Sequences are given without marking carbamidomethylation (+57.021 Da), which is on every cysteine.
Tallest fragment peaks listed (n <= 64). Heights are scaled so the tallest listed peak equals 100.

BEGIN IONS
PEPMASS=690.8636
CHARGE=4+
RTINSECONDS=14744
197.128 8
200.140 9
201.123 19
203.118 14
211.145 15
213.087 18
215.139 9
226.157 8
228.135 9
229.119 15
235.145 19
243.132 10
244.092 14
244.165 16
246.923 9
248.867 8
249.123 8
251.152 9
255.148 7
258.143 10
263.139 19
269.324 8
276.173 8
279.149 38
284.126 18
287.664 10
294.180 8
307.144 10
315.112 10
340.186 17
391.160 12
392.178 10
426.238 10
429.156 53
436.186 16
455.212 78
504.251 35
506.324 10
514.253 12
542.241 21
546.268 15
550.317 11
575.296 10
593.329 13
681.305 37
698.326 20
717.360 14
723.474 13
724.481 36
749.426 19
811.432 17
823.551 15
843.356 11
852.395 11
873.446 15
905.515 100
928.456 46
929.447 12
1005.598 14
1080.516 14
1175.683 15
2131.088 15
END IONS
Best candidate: [Carbamyl]-SPTPYKKQLNEELQRRSSALDTR (0.60); alternatively something unlisted (0.40)
Explained peaks: 811.432 y20+++; 717.360 b6+

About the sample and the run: Sampled organism(s): Homo sapiens. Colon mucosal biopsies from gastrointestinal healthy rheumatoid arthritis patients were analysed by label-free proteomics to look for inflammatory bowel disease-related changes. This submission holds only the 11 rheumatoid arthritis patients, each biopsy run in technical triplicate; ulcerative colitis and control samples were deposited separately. Experimental condition: material: colon mucosa biopsy; clinical group: rheumatoid arthritis, gastrointestinal healthy; method: label-free LC-MS/MS, Q Exactive Plus, positive DDA. Digestion: trypsin. These are HCD spectra.